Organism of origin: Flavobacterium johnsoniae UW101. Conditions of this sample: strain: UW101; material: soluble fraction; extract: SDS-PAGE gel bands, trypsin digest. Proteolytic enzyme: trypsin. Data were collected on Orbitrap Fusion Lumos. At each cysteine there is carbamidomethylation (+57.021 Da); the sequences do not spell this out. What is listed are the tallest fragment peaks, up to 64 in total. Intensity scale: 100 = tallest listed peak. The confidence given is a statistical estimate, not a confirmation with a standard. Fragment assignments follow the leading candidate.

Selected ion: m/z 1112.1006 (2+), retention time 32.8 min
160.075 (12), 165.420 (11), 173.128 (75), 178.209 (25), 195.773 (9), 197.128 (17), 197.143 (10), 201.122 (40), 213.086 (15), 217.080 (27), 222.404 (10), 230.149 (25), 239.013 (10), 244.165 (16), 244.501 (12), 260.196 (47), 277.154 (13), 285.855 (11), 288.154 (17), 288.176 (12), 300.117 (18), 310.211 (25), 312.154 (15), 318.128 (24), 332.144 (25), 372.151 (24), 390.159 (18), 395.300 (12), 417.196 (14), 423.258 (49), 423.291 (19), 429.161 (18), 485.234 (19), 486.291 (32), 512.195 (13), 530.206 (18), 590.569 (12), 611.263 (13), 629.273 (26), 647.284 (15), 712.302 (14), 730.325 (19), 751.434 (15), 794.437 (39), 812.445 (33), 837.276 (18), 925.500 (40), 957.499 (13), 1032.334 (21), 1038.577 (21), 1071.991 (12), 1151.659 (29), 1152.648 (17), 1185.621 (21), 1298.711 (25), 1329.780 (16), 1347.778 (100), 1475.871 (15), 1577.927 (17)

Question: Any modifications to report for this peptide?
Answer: Modifications to report: none.

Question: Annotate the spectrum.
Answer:
m/z 260.196: y2 +LK
m/z 423.258: y3 +Y
m/z 751.434: y6 +NTI
m/z 925.500: y8 +SS
m/z 1038.577: y9 +I
m/z 1151.659: y10 +L
m/z 1347.778: y12 +PV
m/z 1475.871: y13 +K
m/z 201.122: b2 +TV
m/z 288.154: b3 +S
m/z 417.196: b4 +E
m/z 647.284: b6 +TE
m/z 1185.621: b11
m/z 1298.711: b12 +I
m/z 1329.780: y12-H2O
m/z 629.273: b6-H2O
m/z 730.325: b7-H2O
m/z 173.128: a2
m/z 197.128: internal-PV
m/z 217.080: internal-SE
m/z 230.149: internal-TK
m/z 277.154: internal-IY
m/z 300.117: internal-SET-H2O
m/z 310.211: internal-PVL
m/z 318.128: internal-SET
m/z 332.144: internal-TET
m/z 390.159: internal-SSNT
m/z 423.291: internal-PVLI

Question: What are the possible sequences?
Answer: TVSETETKPVLISSNTIYLK
How sure: 99%
Next best: none in contention

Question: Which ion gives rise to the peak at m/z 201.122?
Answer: The peak at m/z 201.122 is assigned to b2, which represents the first 2 residues (TV), charge 1+.

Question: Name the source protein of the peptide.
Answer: Candidate beta-xylosidase/alpha-L-arabinofuranosidase Glycoside hydrolase family 43 (Fjoh_4249, A5FC13), residues 449 to 468.